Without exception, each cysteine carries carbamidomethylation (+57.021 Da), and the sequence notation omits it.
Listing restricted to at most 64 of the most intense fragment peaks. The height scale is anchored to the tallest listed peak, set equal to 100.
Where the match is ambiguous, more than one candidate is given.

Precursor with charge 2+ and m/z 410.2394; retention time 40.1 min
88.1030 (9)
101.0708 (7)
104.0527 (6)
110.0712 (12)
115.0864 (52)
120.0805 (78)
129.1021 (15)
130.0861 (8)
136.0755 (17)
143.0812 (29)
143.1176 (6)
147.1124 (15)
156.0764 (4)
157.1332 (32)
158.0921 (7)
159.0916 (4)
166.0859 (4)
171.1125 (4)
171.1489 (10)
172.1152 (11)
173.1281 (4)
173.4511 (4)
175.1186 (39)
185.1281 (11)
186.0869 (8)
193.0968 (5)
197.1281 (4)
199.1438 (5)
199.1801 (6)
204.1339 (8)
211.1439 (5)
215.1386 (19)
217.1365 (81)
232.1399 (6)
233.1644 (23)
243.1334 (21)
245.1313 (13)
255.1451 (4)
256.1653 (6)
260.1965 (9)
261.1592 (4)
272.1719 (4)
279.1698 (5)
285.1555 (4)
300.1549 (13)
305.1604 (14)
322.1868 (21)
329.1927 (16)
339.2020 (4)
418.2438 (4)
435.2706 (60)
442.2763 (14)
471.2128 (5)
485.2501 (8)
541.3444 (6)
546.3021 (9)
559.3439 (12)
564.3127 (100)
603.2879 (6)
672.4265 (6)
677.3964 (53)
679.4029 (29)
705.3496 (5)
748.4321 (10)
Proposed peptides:
1) AAIELFR - 99%
Explained intensity: 58%; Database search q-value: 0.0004; Source protein: Transcription-repair-coupling factor (mfd, P30958); Position in protein: 222-228; Observed mass: 818.464 Da; Stretches of unproven order: none
What each peak is: y1 +R (175.1186), y2 +F (322.1868), y3 +L (435.2706), y4 +E (564.3127), y5 +I (677.3964), y5^2 (339.2020), y6 +A (748.4321), b2 +AA (143.0812), b3 +I (256.1653), y1-NH3 (158.0921), y2-NH3 (305.1604), y3-NH3 (418.2438), y4-H2O (546.3021), a2 (115.0864), int. AI-CO (157.1332), int. AI (185.1281), int. IE-CO (215.1386), int. LF-CO (233.1644), int. IE (243.1334), int. LF (261.1592), imm(F) (120.0805)

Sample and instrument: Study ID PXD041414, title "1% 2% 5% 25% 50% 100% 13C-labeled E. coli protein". Sample organism: Escherichia coli. Escherichia coli was grown in M9 medium with glucose at several 13C atom abundances (natural abundance up to 99%) to provide partially labelled proteomes for developing and testing Aerith, a software tool that simulates and visualises isotopic envelopes of labelled peptides and metabolites. A few 50% runs were re-acquired with different precursor isolation windows. Sample details: material: cells; medium: M9 minimal medium with glucose; extract: TCA-acetone protein extract, FASP tryptic digest; treatment: 13C-glucose labelling; dose: 5% 13C atom abundance. The proteins underwent trypsin digestion. Acquired on Orbitrap Fusion with HCD.